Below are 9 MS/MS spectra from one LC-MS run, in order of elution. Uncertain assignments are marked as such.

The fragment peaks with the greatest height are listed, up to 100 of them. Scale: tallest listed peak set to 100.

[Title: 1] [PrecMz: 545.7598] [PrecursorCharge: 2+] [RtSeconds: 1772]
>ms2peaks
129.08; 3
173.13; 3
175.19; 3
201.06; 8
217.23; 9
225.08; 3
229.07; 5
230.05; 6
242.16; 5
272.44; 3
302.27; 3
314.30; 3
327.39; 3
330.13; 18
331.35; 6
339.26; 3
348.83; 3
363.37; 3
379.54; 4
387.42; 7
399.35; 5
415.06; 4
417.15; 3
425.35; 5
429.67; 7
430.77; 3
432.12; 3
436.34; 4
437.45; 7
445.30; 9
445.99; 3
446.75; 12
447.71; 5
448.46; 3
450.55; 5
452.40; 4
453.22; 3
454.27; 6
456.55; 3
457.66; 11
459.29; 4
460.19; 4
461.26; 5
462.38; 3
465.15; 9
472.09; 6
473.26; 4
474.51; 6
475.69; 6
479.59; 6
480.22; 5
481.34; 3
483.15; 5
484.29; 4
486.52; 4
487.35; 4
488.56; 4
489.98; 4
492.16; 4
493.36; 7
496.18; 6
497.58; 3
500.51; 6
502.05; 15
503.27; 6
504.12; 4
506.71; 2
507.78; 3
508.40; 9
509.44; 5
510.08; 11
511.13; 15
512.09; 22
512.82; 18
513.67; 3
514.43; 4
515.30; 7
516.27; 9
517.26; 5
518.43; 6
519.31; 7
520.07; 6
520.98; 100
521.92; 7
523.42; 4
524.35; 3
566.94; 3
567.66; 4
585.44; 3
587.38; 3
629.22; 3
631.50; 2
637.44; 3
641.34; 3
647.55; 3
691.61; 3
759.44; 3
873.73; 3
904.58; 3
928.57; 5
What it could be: not identified

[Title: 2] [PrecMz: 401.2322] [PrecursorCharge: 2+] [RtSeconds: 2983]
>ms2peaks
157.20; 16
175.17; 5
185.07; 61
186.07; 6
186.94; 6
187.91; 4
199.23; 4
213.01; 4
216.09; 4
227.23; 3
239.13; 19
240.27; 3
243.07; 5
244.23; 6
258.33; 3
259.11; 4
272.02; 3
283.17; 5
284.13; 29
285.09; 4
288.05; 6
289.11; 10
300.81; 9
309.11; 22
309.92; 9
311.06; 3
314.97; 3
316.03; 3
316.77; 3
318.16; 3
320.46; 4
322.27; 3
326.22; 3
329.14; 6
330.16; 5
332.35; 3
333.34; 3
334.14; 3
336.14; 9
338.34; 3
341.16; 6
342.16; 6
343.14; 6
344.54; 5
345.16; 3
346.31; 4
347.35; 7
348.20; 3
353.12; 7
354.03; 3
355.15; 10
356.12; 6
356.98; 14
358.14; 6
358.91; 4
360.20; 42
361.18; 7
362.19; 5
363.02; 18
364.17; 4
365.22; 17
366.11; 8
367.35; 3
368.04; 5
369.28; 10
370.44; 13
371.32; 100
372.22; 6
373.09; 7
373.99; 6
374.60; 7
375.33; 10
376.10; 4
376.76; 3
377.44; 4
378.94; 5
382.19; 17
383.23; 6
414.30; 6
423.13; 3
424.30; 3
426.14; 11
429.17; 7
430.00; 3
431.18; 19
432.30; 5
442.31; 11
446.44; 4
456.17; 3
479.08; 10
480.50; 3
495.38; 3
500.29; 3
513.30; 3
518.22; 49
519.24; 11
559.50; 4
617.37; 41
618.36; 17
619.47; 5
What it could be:
1. IAVSAANR (confidence 99%)
Explained intensity: 47%; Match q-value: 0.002; Specificity: one end was not made by the enzyme
Peak labels: b4 (371.32), b2 (185.07), y5 (518.22), y3 (360.20), y6 (617.37), b3 (284.13), y6^2+ (309.11), y4 (431.18), y6 iso1 (618.36), b5 (442.31), y5 iso1 (519.24), y2 (289.11), y3 iso1 (361.18), b4 iso1 (372.22), y4 iso1 (432.30), y1 (175.17), b6 (513.30)

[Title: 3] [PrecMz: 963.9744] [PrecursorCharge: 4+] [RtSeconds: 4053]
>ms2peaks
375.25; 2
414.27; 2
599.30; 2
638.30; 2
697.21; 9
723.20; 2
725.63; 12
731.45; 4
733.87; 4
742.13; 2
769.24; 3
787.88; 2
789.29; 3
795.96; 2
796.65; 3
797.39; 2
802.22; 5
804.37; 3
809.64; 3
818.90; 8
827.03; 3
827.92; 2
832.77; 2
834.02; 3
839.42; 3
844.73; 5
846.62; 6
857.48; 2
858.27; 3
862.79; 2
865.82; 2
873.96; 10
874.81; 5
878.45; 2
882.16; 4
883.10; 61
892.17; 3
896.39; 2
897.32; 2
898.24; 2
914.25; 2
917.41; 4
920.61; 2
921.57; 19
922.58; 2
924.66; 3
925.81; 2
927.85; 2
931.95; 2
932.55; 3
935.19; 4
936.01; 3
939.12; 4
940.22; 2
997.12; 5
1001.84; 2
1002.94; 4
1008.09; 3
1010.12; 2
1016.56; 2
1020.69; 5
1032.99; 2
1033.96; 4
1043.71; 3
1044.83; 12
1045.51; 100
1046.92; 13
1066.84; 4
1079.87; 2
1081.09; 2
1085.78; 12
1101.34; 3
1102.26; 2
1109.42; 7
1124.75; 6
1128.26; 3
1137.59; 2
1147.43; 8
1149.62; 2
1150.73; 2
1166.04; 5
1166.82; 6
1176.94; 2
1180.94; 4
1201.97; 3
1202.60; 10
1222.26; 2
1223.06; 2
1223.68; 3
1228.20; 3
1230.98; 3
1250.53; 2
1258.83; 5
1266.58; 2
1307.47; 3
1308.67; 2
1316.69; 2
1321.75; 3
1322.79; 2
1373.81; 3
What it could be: no peptide assigned

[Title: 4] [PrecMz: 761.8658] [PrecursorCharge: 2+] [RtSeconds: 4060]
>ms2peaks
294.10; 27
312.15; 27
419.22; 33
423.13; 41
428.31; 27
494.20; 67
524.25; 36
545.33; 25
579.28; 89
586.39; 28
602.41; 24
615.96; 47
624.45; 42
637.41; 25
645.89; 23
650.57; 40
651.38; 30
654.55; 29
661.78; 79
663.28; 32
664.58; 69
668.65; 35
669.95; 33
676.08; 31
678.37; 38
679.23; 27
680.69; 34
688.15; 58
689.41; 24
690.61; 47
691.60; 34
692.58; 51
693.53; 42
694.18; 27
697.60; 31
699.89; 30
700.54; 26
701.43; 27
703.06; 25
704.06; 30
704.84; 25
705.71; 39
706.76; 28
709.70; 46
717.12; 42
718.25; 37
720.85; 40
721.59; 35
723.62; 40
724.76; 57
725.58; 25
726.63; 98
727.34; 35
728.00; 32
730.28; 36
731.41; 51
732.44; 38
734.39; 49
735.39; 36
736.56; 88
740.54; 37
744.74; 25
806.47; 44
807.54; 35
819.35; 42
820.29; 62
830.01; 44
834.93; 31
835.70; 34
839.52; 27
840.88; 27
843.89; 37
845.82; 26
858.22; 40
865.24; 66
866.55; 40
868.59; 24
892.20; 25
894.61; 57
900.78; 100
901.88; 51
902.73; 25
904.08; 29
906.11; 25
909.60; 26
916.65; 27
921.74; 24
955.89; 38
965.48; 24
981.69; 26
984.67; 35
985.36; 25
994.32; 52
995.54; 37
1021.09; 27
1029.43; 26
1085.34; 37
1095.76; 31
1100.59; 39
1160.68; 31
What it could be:
1. ADQLTEEQ(deam)IAEFK (confidence 70%)
Peak labels: y4 (494.20), y7 (865.24), y8 (994.32), y3 (423.13), b4 (428.31), y2 (294.10), b9 (1029.43)

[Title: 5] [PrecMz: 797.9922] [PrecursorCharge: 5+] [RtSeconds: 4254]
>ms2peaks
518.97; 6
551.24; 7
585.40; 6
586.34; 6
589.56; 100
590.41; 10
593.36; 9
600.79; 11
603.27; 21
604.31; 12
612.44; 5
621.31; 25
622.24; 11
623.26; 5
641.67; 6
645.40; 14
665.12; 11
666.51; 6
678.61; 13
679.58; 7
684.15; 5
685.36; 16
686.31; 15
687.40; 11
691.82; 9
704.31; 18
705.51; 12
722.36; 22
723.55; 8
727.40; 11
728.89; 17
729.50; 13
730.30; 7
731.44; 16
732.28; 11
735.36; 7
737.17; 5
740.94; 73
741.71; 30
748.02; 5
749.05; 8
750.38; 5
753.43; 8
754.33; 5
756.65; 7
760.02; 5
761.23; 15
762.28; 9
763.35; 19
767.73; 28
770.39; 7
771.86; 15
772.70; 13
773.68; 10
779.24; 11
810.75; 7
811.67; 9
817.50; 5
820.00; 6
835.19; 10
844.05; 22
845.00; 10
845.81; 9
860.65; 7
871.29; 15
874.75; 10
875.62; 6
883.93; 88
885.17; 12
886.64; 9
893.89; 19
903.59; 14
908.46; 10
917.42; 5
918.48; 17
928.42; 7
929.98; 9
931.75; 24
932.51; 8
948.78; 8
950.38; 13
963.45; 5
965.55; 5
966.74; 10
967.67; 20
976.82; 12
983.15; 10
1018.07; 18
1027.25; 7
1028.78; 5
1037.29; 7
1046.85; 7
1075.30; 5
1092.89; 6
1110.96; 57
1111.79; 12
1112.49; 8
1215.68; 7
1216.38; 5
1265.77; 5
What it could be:
1. VYN(deam)LDFNPPHVHGIDDVTGEPLVQQEDDKPEAVAAR (confidence 30%)
2. VYNLDFNPPHVHGIDDVTGEPLVQQEDDKPEAVAAR via the M+1 peak (confidence 10%)
3. VYNLDFN(deam)PPHVHGIDDVTGEPLVQQEDDKPEAVAAR (confidence 5%)
Peak labels (best match): y16^2+ (883.93), b20^3+ (740.94), b20^2+ (1110.96), b17^2+ or y18-18^2+ (967.67), b18^2+ or y19-18^2+ (1018.07), y18^2+ (976.82), b6 (753.43), y19^2+ (1027.25), b6 iso1 (754.33)

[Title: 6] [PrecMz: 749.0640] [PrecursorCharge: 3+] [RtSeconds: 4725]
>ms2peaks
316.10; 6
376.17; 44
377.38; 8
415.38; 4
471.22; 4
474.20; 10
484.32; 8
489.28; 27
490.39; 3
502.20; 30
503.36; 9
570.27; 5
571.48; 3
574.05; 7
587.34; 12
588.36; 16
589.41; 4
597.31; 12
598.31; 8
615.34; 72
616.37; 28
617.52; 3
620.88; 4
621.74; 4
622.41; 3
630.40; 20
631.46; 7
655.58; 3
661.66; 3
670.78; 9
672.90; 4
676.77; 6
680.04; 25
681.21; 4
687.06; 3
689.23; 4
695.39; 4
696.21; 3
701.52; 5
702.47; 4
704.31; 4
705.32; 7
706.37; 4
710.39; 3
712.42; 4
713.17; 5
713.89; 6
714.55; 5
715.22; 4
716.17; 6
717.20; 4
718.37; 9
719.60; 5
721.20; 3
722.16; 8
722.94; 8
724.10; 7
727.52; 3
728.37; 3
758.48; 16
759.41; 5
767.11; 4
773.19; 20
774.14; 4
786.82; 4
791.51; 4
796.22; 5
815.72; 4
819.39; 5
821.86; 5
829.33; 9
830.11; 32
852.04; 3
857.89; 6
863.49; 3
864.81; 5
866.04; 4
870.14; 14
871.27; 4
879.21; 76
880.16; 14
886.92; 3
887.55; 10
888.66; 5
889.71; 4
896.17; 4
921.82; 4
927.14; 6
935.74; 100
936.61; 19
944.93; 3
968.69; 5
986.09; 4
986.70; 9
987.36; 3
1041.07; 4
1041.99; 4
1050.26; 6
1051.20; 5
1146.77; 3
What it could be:
1. (cam)-KLGGTIDDC(cam)ELVEGLVLTQK (confidence 60%)
Peak labels: b17^2+ (935.74), b16^2+ (879.21), y11^2+ (615.34), y3 (376.17), y4 (489.28), b12^2+ (680.04), b14^2+ (773.19), b11^2+ (630.40), y7 (758.48), y5 (588.36), b16-18^2+ (870.14), y8 (887.55), b15^2+ (829.33), b12-18^2+ (670.78), y8 iso1 (888.66), y6 (701.52), y7 iso1 (759.41), y5 iso1 (589.41), y4 iso1 (490.39)

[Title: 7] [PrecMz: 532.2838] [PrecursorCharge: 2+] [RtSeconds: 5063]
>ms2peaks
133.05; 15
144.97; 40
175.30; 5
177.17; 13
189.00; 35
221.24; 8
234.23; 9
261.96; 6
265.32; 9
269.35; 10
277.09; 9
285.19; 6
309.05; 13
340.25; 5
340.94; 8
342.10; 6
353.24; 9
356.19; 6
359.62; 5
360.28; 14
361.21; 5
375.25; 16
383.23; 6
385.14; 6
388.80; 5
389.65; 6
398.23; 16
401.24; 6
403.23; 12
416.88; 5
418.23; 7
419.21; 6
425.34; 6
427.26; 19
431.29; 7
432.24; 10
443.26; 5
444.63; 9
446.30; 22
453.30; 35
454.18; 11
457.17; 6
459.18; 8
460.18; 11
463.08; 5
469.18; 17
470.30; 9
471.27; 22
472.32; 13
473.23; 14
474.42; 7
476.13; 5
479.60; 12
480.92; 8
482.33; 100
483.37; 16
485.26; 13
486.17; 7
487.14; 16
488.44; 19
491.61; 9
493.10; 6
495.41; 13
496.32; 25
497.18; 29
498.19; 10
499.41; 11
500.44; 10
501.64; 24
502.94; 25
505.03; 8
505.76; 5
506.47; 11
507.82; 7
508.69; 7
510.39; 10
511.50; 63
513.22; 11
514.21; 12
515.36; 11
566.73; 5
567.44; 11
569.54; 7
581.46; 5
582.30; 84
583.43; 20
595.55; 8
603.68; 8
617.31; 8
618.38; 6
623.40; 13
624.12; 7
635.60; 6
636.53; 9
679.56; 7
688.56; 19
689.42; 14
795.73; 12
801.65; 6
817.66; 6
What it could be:
1. (carb)-MSLWGLVSK (confidence 40%)
Peak labels: y4 (446.30), b3 (375.25), y2 (234.23), b2 (261.96)

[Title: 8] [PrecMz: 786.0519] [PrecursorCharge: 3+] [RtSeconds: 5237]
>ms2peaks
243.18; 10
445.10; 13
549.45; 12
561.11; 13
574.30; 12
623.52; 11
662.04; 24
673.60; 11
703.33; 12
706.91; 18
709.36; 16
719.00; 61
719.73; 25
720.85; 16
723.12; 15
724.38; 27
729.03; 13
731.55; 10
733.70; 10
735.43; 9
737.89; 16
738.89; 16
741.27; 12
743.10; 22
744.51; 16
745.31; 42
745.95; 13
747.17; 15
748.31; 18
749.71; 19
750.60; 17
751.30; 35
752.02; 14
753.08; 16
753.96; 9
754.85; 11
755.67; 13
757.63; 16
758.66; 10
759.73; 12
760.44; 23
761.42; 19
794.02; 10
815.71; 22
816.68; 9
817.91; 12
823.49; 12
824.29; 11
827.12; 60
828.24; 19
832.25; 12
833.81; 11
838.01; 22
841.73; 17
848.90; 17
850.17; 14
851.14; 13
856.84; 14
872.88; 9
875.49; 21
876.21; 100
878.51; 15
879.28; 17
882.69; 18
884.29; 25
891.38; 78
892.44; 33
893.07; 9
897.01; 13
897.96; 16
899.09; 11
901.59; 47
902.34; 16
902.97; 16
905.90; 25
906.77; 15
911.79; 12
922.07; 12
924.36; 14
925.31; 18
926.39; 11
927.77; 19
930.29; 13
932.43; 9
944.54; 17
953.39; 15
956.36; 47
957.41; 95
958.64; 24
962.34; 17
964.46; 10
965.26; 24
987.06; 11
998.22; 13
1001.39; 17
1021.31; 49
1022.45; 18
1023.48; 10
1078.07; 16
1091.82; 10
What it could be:
1. SDLEMQYETLQE(cam)ELMALKK (confidence 10%)
2. SDLEMQYE(cam)TLQEELMALKK (confidence 10%)
3. SDLEMQYETLQEELM(cam)ALKK (confidence 5%)
These differ only in where the modification sits.
Peak labels (best match): y14^2+ (891.38), y17^3+ (719.00), y13^2+ (827.12), y16^2+ (1021.31), y15^2+ (956.36), y12^2+ (745.31), b4 (445.10), b9^2+ (549.45), y6 (703.33)

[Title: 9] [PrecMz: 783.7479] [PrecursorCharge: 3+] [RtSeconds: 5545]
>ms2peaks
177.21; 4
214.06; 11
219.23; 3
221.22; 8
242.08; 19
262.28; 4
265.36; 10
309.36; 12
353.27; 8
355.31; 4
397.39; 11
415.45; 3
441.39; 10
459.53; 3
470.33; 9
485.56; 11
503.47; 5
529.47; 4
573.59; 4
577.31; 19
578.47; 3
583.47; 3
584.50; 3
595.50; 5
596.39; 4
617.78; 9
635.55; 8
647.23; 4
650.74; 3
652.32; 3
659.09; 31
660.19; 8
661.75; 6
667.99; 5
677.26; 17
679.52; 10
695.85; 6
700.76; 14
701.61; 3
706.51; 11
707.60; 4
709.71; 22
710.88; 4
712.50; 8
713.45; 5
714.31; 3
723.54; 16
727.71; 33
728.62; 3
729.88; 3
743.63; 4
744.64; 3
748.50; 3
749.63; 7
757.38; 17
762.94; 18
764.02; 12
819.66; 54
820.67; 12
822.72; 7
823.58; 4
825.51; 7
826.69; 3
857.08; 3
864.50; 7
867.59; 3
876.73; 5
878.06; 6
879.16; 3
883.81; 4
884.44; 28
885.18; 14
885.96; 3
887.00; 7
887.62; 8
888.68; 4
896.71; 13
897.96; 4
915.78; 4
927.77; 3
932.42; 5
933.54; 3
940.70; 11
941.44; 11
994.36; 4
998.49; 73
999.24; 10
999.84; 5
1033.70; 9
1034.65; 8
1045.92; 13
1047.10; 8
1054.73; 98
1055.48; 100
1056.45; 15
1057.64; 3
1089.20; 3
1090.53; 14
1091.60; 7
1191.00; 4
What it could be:
1. (cam)-LALDLEIATYRTLLEGEESR (confidence 85%)
Explained intensity: 53%; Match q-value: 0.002
Peak labels: y18^2+ (1054.73), y17^2+ (998.49), y7 or y14^2+ (819.66), y12^2+ (727.71), b11^2+ (659.09), y15^2+ (884.44), b12^2+ (709.71), y5 (577.31), y13^2+ (762.94), y11^2+ (677.26), b13-18^2+ (757.38), b12-18^2+ (700.76), y19^2+ (1090.53), b8 (896.71), y18-18^2+ (1045.92), y6 (706.51), y16^2+ (940.70), y10^3+ (397.39), y12^3+ (485.56), b4 (470.33), y9 (1033.70), b6 (712.50), b7 (825.51), b14^2+ (822.72), y10^2+ (595.50), b6 iso1 (713.45), b3 (355.31), y6 iso1 (707.60), y2 (262.28), b7 iso1 (826.69), b5 (583.47), y5 iso1 (578.47)

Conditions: Sample source (organism): Homo sapiens. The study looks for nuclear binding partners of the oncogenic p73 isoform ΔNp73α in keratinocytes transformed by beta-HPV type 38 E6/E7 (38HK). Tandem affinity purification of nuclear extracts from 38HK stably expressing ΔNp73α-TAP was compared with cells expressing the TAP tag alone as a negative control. Conditions of this sample: strain: 38HK (HPV38 E6/E7-transformed keratinocytes); material: nuclear protein extract; extract: tandem affinity purification (IgG then calmodulin). The protein sample was treated with trypsin for digestion. The peptide ions were fragmented by CID; the mass spectrometer was LTQ Orbitrap Elite. MS2 resolution: low (0.5 m/z tolerance).